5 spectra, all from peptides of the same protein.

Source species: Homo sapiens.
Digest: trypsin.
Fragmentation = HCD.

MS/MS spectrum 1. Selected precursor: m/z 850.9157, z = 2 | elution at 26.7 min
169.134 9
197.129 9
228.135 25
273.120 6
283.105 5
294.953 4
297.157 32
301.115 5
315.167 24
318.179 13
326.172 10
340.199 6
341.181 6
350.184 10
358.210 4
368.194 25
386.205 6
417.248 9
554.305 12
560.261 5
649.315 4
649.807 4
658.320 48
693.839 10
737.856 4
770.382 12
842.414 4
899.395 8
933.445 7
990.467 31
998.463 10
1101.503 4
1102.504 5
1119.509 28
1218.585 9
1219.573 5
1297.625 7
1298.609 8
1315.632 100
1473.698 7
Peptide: LNSAPVEGYSEHVGNK (0.99)
Ion assignments:
169.134 9 int(PV-28)
197.129 9 int(PV)
228.135 25 b2
273.120 6 int(NSA)
283.105 5 ?
294.953 4 ?
297.157 32 b3-18
301.115 5 ?
315.167 24 b3
318.179 13 y3
326.172 10 int(PVE)
340.199 6 ?
341.181 6 ?
350.184 10 ?
358.210 4 a4
368.194 25 b4-18
386.205 6 b4
417.248 9 y4
554.305 12 y5
560.261 5 y10(2+)
649.315 4 y12-18(2+)
649.807 4 y12-17(2+)
658.320 48 y12(2+)
693.839 10 y13(2+)
737.856 4 ?
770.382 12 y7
842.414 4 ?
899.395 8 ?
933.445 7 y8
990.467 31 y9
998.463 10 ?
1101.503 4 y10-18
1102.504 5 y10-18 M+1
1119.509 28 y10
1218.585 9 y11
1219.573 5 ?
1297.625 7 y12-18
1298.609 8 y12-17
1315.632 100 y12
1473.698 7 y14

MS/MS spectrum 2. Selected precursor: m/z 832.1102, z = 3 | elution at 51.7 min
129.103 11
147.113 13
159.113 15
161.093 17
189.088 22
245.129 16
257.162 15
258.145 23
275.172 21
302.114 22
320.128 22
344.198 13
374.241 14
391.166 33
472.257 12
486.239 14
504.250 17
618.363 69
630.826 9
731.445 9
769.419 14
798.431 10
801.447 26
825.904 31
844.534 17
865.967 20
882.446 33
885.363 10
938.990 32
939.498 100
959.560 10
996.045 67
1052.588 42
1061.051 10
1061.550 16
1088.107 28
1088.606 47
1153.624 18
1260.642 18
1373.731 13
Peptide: TSMALLFEHRYSVDLLPFVQK (0.99)
Ion assignments:
129.103 11 y1-18
147.113 13 y1
159.113 15 ?
161.093 17 a2
189.088 22 b2
245.129 16 int(PF)
257.162 15 y2-18
258.145 23 y2-17
275.172 21 y2
302.114 22 ?
320.128 22 b3
344.198 13 int(PFV)
374.241 14 y3
391.166 33 b4
472.257 12 int(PFVQ)
486.239 14 b5-18
504.250 17 b5
618.363 69 y5
630.826 9 ?
731.445 9 y6
769.419 14 y19(3+)
798.431 10 y20(3+)
801.447 26 y13(2+)
825.904 31 b14(2+)
844.534 17 y7
865.967 20 y14(2+)
882.446 33 b15(2+)
885.363 10 ?
938.990 32 b16(2+)
939.498 100 y15(2+)
959.560 10 y8
996.045 67 y16(2+)
1052.588 42 y17(2+)
1061.051 10 b18(2+)
1061.550 16 b18(2+) M+1
1088.107 28 y18(2+)
1088.606 47 y18(2+) M+1
1153.624 18 y19(2+)
1260.642 18 ?
1373.731 13 ?

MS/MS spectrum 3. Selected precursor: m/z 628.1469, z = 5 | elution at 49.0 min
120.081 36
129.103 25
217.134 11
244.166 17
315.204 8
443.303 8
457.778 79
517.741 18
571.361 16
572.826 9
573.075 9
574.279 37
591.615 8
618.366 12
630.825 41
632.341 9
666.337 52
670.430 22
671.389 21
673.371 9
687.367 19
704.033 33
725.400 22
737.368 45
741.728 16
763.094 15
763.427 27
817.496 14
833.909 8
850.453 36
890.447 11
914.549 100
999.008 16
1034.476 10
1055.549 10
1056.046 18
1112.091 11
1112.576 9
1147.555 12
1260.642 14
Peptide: FAKTSMALLFEHRYSVDLLPFVQKAPK (0.99)
Ion assignments:
120.081 36 imm(F)
129.103 25 y1-18
217.134 11 ?
244.166 17 y2
315.204 8 y3
443.303 8 y4
457.778 79 y8(2+)
517.741 18 ?
571.361 16 y5
572.826 9 ?
573.075 9 ?
574.279 37 ?
591.615 8 ?
618.366 12 ?
630.825 41 ?
632.341 9 ?
666.337 52 b6
670.430 22 y6
671.389 21 int(PFVQKA)
673.371 9 ?
687.367 19 ?
704.033 33 b18(3+)
725.400 22 y18(3+)
737.368 45 b7
741.728 16 b19(3+)
763.094 15 y19(3+)
763.427 27 y19(3+) M+1
817.496 14 y7
833.909 8 ?
850.453 36 b8
890.447 11 ?
914.549 100 y8
999.008 16 b17(2+)
1034.476 10 ?
1055.549 10 b18(2+)
1056.046 18 b18(2+) M+1
1112.091 11 b19(2+)
1112.576 9 ?
1147.555 12 ?
1260.642 14 ?

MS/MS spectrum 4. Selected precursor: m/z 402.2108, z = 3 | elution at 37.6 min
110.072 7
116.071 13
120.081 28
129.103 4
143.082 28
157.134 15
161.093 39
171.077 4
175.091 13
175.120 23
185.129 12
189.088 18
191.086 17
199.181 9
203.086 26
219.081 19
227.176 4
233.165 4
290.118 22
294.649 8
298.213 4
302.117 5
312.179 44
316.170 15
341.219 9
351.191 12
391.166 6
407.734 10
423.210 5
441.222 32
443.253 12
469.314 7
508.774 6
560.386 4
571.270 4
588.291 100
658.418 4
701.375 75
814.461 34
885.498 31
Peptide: TSMALLFEHR (0.99)
Ion assignments:
110.072 7 imm(H)
116.071 13 ?
120.081 28 imm(F)
129.103 4 ?
143.082 28 ?
157.134 15 int(AL-28)
161.093 39 a2
171.077 4 b2-18
175.091 13 int(MA-28)
175.120 23 y1
185.129 12 int(AL)
189.088 18 b2
191.086 17 int(SM-28)
199.181 9 int(LL-28)
203.086 26 int(MA)
219.081 19 int(SM)
227.176 4 int(LL)
233.165 4 ?
290.118 22 int(SMA)
294.649 8 y4(2+)
298.213 4 int(ALL)
302.117 5 b3-18
312.179 44 y2
316.170 15 int(MAL)
341.219 9 ?
351.191 12 y5(2+)
391.166 6 b4
407.734 10 y6(2+)
423.210 5 y3-18
441.222 32 y3
443.253 12 y7(2+)
469.314 7 ?
508.774 6 y8(2+)
560.386 4 ?
571.270 4 y4-17
588.291 100 y4
658.418 4 ?
701.375 75 y5
814.461 34 y6
885.498 31 y7

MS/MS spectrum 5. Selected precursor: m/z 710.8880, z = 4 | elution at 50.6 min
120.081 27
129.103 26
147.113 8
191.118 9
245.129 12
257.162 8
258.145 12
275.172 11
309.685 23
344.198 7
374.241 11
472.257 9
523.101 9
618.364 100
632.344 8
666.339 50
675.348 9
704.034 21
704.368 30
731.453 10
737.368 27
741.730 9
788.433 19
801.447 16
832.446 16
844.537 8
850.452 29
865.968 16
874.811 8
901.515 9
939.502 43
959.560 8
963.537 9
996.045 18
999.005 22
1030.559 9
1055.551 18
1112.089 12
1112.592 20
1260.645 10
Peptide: FAKTSMALLFEHRYSVDLLPFVQK (0.99)
Ion assignments:
120.081 27 imm(F)
129.103 26 y1-18
147.113 8 y1
191.118 9 a2
245.129 12 int(PF)
257.162 8 y2-18
258.145 12 y2-17
275.172 11 y2
309.685 23 y5(2+)
344.198 7 int(PFV)
374.241 11 y3
472.257 9 int(PFVQ)
523.101 9 ?
618.364 100 y5
632.344 8 ?
666.339 50 ?
675.348 9 ?
704.034 21 b18(3+)
704.368 30 b18(3+) M+1
731.453 10 y6
737.368 27 b7
741.730 9 b19(3+)
788.433 19 ?
801.447 16 y13(2+)
832.446 16 b8-18
844.537 8 y7
850.452 29 b8
865.968 16 y14(2+)
874.811 8 y22(3+)
901.515 9 ?
939.502 43 y15(2+)
959.560 8 y8
963.537 9 b9
996.045 18 y16(2+)
999.005 22 b17(2+)
1030.559 9 ?
1055.551 18 b18(2+)
1112.089 12 b19(2+)
1112.592 20 b19(2+) M+1
1260.645 10 ?

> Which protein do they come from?
Lactosylceramide alpha-2,3-sialyltransferase (ST3GAL5, Q9UNP4).

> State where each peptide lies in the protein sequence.
FAKTSMALLFEHRYSVDLLPFVQK (124-147), FAKTSMALLFEHRYSVDLLPFVQKAPK (124-150), TSMALLFEHR (127-136), TSMALLFEHRYSVDLLPFVQK (127-147), LNSAPVEGYSEHVGNK (222-237).

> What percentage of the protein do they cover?
43 of the 418 residues, or 10%.